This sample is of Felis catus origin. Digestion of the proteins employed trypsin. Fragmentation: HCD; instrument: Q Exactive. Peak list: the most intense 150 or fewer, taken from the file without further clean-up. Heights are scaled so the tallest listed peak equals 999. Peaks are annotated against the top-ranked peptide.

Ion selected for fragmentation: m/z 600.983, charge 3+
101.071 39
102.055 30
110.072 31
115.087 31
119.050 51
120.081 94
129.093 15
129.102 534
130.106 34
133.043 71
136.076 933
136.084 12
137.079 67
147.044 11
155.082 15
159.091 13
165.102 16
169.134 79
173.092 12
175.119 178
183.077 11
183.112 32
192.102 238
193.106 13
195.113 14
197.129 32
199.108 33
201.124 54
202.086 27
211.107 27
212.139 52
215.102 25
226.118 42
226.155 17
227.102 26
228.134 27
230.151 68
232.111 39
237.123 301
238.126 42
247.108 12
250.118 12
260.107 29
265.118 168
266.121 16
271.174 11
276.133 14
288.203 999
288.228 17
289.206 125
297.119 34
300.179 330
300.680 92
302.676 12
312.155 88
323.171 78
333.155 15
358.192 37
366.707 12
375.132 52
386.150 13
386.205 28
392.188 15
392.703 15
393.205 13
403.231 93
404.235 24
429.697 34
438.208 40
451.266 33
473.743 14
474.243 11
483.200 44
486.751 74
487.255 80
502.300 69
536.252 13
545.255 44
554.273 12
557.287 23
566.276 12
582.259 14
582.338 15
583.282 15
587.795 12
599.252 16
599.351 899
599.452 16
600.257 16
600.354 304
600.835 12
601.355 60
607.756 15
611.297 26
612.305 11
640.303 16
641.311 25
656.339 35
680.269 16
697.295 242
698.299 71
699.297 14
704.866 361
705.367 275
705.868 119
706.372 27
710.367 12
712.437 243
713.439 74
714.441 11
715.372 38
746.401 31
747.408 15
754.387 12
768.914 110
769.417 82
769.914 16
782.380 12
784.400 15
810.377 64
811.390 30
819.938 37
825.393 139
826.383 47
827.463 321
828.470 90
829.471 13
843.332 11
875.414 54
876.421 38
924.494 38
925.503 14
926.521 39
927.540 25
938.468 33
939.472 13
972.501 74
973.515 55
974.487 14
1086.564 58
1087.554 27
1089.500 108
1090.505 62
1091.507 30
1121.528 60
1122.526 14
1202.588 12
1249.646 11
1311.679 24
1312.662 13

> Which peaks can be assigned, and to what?
y1 +R: 175.12
y2 +L: 288.20
y3 +D: 403.23
y4 +V: 502.30
y5 +P: 599.35
y5^2: 300.18
y6 +I: 712.44
y7 +D: 827.46
y8 +V: 926.52
y9 +C[+57.0215]: 1086.56
y11 +PQ: 1311.68
y11^2: 656.34
y12^2 +P: 704.87
y13^2 +K: 768.91
b2 +YT: 265.12
b6: 715.37
b6^2: 358.19
b7 +C[+57.0215]: 875.41
b7^2: 438.21
b8 +V: 974.49
b9 +D: 1089.50
b9^2: 545.26
b10 +I: 1202.59
y2-NH3: 271.17
y3-NH3: 386.21
b2-H2O: 247.11
b7-NH3^2: 429.70
b9-H2O^2: 536.25
b11-H2O^2: 641.31
a2: 237.12
internal-PV-CO: 169.13
internal-PP: 195.11
internal-PV: 197.13
internal-TK-H2O: 212.14
internal-VD: 215.10
internal-PQ: 226.12
internal-KP: 226.16
internal-TK: 230.15
internal-C[+57.0215]V-CO: 232.11
internal-C[+57.0215]V: 260.11
internal-PVD: 312.16
internal-PPQ: 323.17
internal-C[+57.0215]VD: 375.13
internal-PQC[+57.0215]: 386.15
internal-KPPQ: 451.27
internal-PPQC[+57.0215]: 483.20
internal-PPQC[+57.0215]VD: 697.30
imm Q: 101.07
imm C(cam): 133.04
imm Y: 136.08
imm Y iso1: 137.08
a2 iso1: 238.13
b2 iso1: 266.12
y2 iso1: 289.21
y5^2 iso1: 300.68
y3 iso1: 404.24
y5 iso1: 600.35
y5 iso2: 601.36
internal-PPQC[+57.0215]VD iso1: 698.30
internal-PPQC[+57.0215]VD iso2: 699.30
y12^2 iso1: 705.37
y12^2 iso2: 705.87
y12^2 iso3: 706.37
y6 iso1: 713.44
y6 iso2: 714.44
y13^2 iso1: 769.42
y13^2 iso2: 769.91
y7 iso1: 828.47
y7 iso2: 829.47
b7 iso1: 876.42
b9 iso1: 1090.51
b9 iso2: 1091.51

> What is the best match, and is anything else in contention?
YTKPPQC[+57.0215]VDIPVDLR (very high, 99%)

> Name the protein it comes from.
Secreted frizzled-related protein 1 (SFRP1, A0ABI7XWQ5), residues 52 to 66.

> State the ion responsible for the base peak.
The ion observed at m/z 288.203 is y2. It represents the last 2 residues (LR), charge 1+.